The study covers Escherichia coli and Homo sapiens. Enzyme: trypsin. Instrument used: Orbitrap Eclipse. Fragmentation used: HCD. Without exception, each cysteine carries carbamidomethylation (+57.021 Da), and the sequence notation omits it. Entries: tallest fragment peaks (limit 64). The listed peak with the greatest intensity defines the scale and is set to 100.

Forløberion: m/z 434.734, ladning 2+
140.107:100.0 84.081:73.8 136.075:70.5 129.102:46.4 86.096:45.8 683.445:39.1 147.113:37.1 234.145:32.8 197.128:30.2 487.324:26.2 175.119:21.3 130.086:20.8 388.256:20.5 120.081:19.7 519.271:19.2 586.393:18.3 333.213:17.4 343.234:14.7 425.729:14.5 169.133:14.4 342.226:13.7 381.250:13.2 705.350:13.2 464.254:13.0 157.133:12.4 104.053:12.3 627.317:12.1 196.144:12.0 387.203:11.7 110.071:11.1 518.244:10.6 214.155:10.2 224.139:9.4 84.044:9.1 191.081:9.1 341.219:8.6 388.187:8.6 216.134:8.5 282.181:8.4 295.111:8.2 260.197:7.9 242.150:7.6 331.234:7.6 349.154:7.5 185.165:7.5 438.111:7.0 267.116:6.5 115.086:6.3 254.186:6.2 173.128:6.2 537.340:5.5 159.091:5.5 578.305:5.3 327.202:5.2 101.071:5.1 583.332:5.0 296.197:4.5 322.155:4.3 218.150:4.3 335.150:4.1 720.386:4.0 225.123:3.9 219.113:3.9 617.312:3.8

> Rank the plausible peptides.
QLYMVSK
Confidence in the match: high

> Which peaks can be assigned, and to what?
84.044 -> Q-NH3 immonium, 84.081 -> K-NH3 immonium, 86.096 -> L/I immonium, 101.071 -> a1, 104.053 -> M immonium, 129.102 -> y1-H2O, 130.086 -> y1-NH3, 136.075 -> Y immonium, 147.113 -> y1, 214.155 -> a2, 216.134 -> y2-H2O, 224.139 -> b2-H2O, 225.123 -> b2-NH3, 234.145 -> y2, 242.150 -> b2, 333.213 -> y3, 387.203 -> b3-H2O, 388.187 -> b3-NH3, 425.729 -> precursor-H2O^2, 464.254 -> y4, 518.244 -> b4-H2O, 617.312 -> b5-H2O, 627.317 -> y5

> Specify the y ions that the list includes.
y1, y2, y3, y4 and y5.

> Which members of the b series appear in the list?
b2.